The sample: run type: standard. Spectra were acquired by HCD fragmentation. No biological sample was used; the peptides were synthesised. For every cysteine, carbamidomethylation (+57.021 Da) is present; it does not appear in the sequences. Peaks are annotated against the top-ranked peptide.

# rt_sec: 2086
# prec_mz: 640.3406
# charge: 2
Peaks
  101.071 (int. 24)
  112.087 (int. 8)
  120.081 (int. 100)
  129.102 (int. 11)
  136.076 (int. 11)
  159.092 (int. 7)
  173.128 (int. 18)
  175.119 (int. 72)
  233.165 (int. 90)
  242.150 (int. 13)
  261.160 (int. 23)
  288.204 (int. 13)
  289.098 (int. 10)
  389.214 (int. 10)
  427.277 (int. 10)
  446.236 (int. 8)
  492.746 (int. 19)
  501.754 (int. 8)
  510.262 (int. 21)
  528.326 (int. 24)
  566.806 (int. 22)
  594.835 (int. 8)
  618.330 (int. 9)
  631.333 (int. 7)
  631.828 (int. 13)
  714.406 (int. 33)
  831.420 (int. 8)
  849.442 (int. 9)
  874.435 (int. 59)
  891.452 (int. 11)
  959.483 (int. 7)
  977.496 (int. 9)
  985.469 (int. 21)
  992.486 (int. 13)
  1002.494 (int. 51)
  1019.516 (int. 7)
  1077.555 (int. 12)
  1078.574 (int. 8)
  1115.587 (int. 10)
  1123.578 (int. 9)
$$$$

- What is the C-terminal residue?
  R (arginine).

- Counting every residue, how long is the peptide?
  The peptide is 9 residues long.

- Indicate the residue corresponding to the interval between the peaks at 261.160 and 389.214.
  Here the gap is 128.054, a match for glutamine (Q) with its residue mass of 128.059.

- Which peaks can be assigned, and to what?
  y1 175.119
y2 288.204
y6 891.452
y6++ 446.236
y7 1019.516
y7++ 510.262
y8++ 566.806
b2 261.160
b3 389.214
b7 992.486
y3-NH3 427.277
y4-NH3 528.326
y5-NH3 714.406
y6-NH3 874.435
y7-NH3 1002.494
y7-NH3++ 501.754
y8-NH3 1115.587
a2 233.165
prec-H2O++ 631.333
prec-NH3++ 631.828
LQ internal 242.150
QC internal 289.098
immonium Q 101.071
immonium R-NH3 112.087
immonium F 120.081
immonium W 159.092

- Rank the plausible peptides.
  1) FLQCWTRLR, near certain, 99%